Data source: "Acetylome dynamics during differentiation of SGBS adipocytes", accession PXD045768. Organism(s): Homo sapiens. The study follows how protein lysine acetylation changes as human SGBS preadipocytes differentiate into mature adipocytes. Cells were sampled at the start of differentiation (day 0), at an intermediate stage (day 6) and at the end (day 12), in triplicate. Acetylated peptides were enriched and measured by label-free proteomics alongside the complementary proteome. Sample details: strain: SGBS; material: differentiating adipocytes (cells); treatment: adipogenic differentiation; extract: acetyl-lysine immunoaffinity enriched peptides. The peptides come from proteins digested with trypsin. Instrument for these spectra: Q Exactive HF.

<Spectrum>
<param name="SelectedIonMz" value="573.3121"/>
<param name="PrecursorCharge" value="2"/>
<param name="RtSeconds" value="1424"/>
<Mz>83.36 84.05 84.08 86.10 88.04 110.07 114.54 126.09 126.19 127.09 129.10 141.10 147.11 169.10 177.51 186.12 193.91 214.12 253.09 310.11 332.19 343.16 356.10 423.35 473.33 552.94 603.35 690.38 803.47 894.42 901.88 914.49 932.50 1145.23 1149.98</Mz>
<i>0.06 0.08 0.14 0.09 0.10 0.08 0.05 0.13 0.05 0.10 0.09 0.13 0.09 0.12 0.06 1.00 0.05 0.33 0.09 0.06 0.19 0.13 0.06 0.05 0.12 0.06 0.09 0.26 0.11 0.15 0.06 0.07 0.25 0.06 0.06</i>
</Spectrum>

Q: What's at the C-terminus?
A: Lysine, K.

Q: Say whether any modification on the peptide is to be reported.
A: Yes, specifically acetylation on K7.

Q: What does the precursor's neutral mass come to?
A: 1144.610 Da. Working: subtract the proton mass 1.00728 from the m/z, then multiply by 2.

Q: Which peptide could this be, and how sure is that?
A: NVELSTK[+42.0106]GQK
Probability: 99%

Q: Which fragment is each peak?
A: 84.05 is imm E-H2O; 84.08 is imm K-NH3; 86.10 is imm L/I; 126.09 is imm K(ac)-NH3; 129.10 is y1-H2O+; 147.11 is y1+; 186.12 is a2+; 214.12 is b2+; 332.19 is y3+; 343.16 is b3+; 603.35 is y5+; 690.38 is y6+; 803.47 is y7+; 914.49 is y8-H2O+; 932.50 is y8+

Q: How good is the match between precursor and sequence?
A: That is an error of +0.7 ppm, since the calculated m/z is 573.3117.

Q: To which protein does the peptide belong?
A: RNA-binding protein 14 (RBM14, Q96PK6), residues 143 to 152.